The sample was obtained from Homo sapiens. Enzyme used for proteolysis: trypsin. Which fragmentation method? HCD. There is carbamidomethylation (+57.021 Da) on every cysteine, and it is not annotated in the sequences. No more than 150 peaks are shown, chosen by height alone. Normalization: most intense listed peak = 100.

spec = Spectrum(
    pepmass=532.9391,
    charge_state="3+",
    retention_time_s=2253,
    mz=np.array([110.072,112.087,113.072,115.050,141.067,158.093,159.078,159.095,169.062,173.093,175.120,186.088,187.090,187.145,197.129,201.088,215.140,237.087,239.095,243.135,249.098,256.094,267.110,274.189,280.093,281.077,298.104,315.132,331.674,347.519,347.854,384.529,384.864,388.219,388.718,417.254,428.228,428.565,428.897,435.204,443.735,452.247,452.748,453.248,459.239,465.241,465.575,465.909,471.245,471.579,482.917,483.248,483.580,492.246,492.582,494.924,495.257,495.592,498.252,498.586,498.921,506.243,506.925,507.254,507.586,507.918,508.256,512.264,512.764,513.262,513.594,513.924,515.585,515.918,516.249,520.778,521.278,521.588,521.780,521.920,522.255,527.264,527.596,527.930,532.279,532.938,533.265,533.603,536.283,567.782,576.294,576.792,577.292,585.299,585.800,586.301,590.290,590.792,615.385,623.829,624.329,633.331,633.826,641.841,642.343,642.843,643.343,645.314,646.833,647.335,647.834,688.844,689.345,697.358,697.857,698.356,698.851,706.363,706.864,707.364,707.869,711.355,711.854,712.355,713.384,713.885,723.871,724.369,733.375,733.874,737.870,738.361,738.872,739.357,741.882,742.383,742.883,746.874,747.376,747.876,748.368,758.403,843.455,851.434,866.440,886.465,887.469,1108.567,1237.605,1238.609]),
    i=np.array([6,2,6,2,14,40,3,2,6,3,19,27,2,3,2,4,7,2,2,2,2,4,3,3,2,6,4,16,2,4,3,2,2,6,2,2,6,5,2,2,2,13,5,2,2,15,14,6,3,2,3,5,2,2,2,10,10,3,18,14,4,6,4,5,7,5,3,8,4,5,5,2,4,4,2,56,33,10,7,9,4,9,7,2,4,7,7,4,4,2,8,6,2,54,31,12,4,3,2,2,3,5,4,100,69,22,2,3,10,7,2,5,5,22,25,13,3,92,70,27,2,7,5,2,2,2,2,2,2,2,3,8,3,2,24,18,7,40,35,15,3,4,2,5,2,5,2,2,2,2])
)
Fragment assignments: 175.120 [y1+ +R], 435.204 [y3+ +ME], 506.243 [y4+ +A], 331.674 [y5++ +R], 388.219 [y6++ +L], 452.247 [y7++ +Q], 520.778 [y8++ +H], 585.299 [y9++ +E], 641.841 [y10++ +L], 428.228 [y10+++], 706.363 [y11++ +E], 471.245 [y11+++], 741.882 [y12++ +A], 494.924 [y12+++], 186.088 [b2+ +NA], 315.132 [b3+ +E], 645.314 [y5-NH3+], 758.403 [y6-NH3+], 886.465 [y7-NH3+], 443.735 [y7-NH3++], 512.264 [y8-NH3++], 576.294 [y9-H2O++], 633.331 [y10-NH3++], 697.358 [y11-H2O++], 697.857 [y11-NH3++], 733.375 [y12-NH3++], 169.062 [b2-NH3+], 298.104 [b3-NH3+], 158.093 [a2+], 527.264 [prec-NH3+++], 532.938 [prec+++], 173.093 [internal AE-CO], 201.088 [internal AE], 215.140 [internal EL-CO], 243.135 [internal EL], 249.098 [internal EH-H2O], 267.110 [internal EH], 508.256 [internal LEHQ], 110.072 [immonium H], 112.087 [immonium R-NH3], 159.095 [a2+ iso1], 187.090 [b2+ iso1], 388.718 [y6++ iso1], 428.565 [y10+++ iso1], 428.897 [y10+++ iso2], 452.748 [y7++ iso1], 453.248 [y7++ iso2], 471.579 [y11+++ iso1], 495.257 [y12+++ iso1], 495.592 [y12+++ iso2], 512.764 [y8-NH3++ iso1], 521.278 [y8++ iso1], 521.780 [y8++ iso2], 527.596 [prec-NH3+++ iso1], 527.930 [prec-NH3+++ iso2], 576.792 [y9-H2O++ iso1], 577.292 [y9-H2O++ iso2], 585.800 [y9++ iso1], 586.301 [y9++ iso2], 633.826 [y10-NH3++ iso1], 642.343 [y10++ iso1], 642.843 [y10++ iso2], 643.343 [y10++ iso3], 698.356 [y11-NH3++ iso1], 706.864 [y11++ iso1], 707.364 [y11++ iso2], 707.869 [y11++ iso3], 733.874 [y12-NH3++ iso1], 742.383 [y12++ iso1], 742.883 [y12++ iso2], 887.469 [y7-NH3+ iso1]
Interpretation: NAELEHQLRAMER
Match confidence: 0.99
PTMs: none
Formula: C65H109N23O22S
Calculated mass: 1595.7838 Da
Explained intensity: 70%
Cleavages seen: 11 of 12
Protein match: Homer protein homolog 3 (HOMER3, Q9NSC5)
Location: 304-316
Taxon: Homo sapiens
Measured neutral mass: 1595.795 Da
Residues whose order the peaks leave open: M11-E12